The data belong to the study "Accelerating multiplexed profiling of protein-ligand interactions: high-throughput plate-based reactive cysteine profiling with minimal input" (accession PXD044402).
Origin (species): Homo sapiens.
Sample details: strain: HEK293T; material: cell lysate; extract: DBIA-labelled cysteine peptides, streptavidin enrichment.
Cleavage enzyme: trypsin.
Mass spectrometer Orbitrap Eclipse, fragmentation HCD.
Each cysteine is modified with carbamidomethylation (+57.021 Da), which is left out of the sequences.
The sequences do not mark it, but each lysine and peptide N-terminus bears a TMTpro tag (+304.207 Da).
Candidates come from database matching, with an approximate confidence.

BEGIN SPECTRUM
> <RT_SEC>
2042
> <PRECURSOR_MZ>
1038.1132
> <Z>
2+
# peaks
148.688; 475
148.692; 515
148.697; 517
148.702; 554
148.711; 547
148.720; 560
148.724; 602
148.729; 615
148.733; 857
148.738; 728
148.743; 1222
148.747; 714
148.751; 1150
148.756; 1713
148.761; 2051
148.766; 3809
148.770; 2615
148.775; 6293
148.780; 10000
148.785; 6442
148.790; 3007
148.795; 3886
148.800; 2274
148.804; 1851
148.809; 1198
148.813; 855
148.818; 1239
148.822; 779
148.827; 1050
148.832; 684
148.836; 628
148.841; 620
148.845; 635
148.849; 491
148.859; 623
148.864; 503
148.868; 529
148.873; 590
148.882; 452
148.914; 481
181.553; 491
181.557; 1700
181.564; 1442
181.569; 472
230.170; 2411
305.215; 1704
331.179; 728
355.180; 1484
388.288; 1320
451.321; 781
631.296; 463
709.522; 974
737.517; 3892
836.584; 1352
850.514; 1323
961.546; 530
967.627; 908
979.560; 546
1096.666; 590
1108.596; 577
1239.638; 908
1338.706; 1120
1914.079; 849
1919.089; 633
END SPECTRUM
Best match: KVMEHVYEK [highly likely, 90%]
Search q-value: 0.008
Source protein: WD repeat-containing protein 48 (WDR48, Q8TAF3)
Taxon: Homo sapiens
Peak annotations: 451.321: y1+ | 979.560: y5+ | 1108.596: y6+ | 1239.638: y7+ | 1338.706: y8+ | 737.517: b1+ | 836.584: b2+ | 967.627: b3+ | 1096.666: b4+ | 961.546: y5-H2O+ | 709.522: a1+ | 305.215: whole tag